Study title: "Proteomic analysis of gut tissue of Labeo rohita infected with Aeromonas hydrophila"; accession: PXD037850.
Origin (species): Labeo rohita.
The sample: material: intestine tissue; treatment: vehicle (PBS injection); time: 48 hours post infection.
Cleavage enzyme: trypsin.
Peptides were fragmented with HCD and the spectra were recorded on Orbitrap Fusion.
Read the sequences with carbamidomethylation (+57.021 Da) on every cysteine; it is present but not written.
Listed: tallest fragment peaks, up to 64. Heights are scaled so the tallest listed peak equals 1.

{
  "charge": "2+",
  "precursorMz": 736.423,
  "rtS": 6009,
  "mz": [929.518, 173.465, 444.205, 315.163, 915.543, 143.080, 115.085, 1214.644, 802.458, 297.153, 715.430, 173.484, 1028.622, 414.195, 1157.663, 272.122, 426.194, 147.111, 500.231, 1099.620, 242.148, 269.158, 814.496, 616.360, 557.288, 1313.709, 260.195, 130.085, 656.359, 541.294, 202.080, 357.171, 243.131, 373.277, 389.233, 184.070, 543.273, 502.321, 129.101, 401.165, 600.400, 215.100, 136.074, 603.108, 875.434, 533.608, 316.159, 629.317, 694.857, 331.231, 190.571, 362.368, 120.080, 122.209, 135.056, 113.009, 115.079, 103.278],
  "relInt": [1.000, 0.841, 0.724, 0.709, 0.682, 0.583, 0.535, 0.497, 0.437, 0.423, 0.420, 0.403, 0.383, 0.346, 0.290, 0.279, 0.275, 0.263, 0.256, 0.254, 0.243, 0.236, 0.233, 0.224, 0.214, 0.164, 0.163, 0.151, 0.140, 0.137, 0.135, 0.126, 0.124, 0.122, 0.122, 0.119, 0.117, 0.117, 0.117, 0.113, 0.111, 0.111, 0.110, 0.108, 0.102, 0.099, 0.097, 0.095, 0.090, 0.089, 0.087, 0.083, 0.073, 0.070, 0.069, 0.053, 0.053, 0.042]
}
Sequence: KAEEVLSVILNEK, highly likely
Explained intensity: 18%
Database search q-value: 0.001
Organism: Labeo rohita
Peaks accounted for:
147.111	y1
616.360	y5
715.430	y6
802.458	y7
915.543	y8
557.288	b5
129.101	y1-18
130.085	y1-17